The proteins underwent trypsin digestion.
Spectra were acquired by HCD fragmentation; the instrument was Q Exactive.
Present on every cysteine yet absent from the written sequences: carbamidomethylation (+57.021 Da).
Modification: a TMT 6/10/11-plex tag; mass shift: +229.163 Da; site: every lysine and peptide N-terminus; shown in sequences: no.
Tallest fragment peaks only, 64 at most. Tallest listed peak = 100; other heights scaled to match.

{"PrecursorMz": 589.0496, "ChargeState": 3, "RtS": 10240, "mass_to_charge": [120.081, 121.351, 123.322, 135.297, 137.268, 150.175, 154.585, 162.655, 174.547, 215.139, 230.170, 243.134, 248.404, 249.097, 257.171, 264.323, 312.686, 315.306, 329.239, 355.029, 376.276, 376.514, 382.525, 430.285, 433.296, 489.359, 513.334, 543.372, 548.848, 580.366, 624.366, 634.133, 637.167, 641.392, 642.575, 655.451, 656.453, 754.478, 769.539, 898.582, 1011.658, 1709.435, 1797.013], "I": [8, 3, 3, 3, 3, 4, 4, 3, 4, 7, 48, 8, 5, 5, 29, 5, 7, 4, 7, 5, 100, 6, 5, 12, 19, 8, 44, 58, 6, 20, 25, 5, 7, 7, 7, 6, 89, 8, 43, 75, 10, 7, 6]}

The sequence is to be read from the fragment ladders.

The precursor, m/z 589.0496 with charge state 3+, has neutral mass 1764.127 Da.

y series, C-terminal residue first, counted from water plus a proton (19.018):
y1 376.276: +357.258 = K(+229.16)
y2 513.334: +137.058 = H
y3 641.392: +128.058 = Q
y4 754.478: +113.086 = L/I
Mass difference, last y ion to MH+: 1010.66 = an unassigned stretch

b ladder, starting at 1.007 for a proton, read from the N-terminus:
b1 329.239: +328.232 = V with the terminal +229.16
b2 430.285: +101.046 = T
b3 543.372: +113.087 = L/I
b4 656.453: +113.081 = L/I
b5 769.539: +113.086 = L/I
b6 898.582: +129.043 = E
b7 1011.658: +113.076 = L/I

With a calculated mass of 1764.128 Da, VTLILELLQHK is the matched peptide. Note that the steps do not separate L from I.

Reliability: very high, 99%
Ion assignments:
* 376.276 = y1 +K
* 513.334 = y2 +H
* 257.171 = y2^2
* 641.392 = y3 +Q
* 754.478 = y4 +L
* 329.239 = b1 +V
* 430.285 = b2 +T
* 543.372 = b3 +L
* 656.453 = b4 +I
* 769.539 = b5 +L
* 898.582 = b6 +E
* 1011.658 = b7 +L
* 624.366 = y3-17
* 312.686 = y3-17^2
* 215.139 = int TL
* 243.134 = int LE
* 230.170 = intact tag